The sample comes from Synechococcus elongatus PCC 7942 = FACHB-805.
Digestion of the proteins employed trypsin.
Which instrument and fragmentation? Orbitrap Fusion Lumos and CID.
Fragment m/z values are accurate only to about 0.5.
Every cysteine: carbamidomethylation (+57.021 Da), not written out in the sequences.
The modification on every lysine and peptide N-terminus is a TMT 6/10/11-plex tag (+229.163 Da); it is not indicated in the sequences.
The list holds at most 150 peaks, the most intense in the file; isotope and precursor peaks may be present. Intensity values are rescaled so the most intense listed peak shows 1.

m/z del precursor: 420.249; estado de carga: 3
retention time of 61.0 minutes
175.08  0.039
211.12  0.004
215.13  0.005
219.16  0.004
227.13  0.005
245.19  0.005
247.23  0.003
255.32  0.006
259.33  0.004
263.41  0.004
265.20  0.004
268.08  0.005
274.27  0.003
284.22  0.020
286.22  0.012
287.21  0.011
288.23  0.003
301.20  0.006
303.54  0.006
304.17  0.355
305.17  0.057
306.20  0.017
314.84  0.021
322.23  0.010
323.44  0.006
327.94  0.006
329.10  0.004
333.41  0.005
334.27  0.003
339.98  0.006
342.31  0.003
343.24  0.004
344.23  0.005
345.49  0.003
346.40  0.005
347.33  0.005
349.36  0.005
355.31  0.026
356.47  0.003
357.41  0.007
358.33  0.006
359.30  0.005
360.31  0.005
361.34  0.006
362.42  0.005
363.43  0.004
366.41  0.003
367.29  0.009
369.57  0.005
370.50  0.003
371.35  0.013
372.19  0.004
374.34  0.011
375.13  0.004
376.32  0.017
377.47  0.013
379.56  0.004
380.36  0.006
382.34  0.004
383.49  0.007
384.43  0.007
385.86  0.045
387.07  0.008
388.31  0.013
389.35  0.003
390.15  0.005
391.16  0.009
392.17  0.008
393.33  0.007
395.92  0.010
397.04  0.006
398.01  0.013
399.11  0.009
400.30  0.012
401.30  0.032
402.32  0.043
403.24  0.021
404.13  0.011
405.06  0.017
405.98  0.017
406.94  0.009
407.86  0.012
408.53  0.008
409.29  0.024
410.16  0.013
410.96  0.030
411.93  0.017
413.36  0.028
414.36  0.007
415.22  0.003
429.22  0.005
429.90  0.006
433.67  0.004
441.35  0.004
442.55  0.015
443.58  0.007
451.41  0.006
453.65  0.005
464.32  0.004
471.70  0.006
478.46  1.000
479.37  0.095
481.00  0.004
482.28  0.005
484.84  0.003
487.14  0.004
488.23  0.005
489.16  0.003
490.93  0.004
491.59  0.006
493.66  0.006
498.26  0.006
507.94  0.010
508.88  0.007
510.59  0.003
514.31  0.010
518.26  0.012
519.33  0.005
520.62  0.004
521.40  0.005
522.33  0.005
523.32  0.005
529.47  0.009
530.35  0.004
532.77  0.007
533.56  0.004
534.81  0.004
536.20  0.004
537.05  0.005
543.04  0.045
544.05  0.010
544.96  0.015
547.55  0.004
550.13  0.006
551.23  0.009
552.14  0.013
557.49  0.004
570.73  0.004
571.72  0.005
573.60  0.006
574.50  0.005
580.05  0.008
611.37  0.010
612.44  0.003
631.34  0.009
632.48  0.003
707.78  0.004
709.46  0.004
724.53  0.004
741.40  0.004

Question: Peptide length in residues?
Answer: It contains 8 residues.

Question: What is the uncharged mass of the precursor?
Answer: 1257.725 Da, obtained as 3 × (m/z − 1.00728).

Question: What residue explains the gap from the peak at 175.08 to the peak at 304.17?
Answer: The gap comes to 129.09. The residue that fits is glutamate (E), residue mass 129.04.

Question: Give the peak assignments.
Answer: y1 = 175.08 | y2 = 304.17 | b3^2+ = 314.84 | b6^2+ = 478.46 | b7^2+ = 543.04 | y3-H2O = 401.30

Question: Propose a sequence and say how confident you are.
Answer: RLEIVDER (prob. 99%)

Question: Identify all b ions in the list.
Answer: b3, b6 and b7.

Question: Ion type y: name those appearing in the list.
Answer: y1 and y2.